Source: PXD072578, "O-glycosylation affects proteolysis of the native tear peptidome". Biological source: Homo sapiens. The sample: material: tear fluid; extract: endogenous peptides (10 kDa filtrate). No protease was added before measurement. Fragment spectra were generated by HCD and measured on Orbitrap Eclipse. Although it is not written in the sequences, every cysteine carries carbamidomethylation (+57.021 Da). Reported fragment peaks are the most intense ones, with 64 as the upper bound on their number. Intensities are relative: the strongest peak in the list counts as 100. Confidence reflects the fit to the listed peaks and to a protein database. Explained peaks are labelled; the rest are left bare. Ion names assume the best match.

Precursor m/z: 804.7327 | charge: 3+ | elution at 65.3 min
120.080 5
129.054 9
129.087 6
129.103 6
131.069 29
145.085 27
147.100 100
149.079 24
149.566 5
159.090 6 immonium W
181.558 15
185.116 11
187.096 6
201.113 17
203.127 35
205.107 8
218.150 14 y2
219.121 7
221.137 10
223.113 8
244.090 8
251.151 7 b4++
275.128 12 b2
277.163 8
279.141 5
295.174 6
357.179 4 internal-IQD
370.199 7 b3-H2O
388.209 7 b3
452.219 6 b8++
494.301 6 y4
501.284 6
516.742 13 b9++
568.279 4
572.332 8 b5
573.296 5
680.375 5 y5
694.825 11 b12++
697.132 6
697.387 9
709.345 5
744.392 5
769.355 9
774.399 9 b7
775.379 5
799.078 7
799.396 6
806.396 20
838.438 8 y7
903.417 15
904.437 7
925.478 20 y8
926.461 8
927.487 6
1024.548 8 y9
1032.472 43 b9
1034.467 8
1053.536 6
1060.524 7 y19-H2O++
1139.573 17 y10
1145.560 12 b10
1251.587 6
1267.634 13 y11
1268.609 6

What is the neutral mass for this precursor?
First m/z − 1.00728, then × 3: 2411.176 Da.

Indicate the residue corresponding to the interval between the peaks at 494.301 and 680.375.
The separation is 186.074, consistent with tryptophan (W) at residue mass 186.079.

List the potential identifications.
HHLLASDEEIQDVSGTWYLKA
Probability correct: 99%